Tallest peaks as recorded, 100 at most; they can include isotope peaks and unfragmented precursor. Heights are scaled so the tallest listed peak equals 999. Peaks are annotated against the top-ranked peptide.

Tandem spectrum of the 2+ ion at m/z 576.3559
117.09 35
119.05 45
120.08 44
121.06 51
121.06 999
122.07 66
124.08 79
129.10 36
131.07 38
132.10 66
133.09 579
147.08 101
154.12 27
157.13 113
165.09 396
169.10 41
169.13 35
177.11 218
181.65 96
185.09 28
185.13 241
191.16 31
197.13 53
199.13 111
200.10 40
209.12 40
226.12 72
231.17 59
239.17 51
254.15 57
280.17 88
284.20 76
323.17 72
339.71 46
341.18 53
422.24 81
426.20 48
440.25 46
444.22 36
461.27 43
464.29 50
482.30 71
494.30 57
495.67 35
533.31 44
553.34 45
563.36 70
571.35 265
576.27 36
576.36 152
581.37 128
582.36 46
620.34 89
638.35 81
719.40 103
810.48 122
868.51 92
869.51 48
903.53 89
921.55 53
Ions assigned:
  132.10 y1 +L
  231.17 y2 +V
  571.35 y6
  868.51 y9 +PSL
  185.13 b2 +LA
  284.20 b3 +V
  581.37 b6 +PSL
  921.55 b10
  553.34 y6-H2O
  563.36 b6-H2O
  903.53 b10-H2O
  157.13 a2
  254.15 internal PVG
  341.18 internal PVGS
  440.25 internal PVGSV
  494.30 internal PSLPV
  869.51 y9 isotope
Match: LAVPSLPVGSVL
How sure: 80%
Other candidates: something unlisted (prob. 20%)
Precursor neutral mass: 1150.697 Da

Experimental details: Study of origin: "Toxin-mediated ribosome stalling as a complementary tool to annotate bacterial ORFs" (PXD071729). Sample species: Mycobacterium tuberculosis H37Rv. Digestion protease: trypsin. Mass spectrometer used: Orbitrap Eclipse.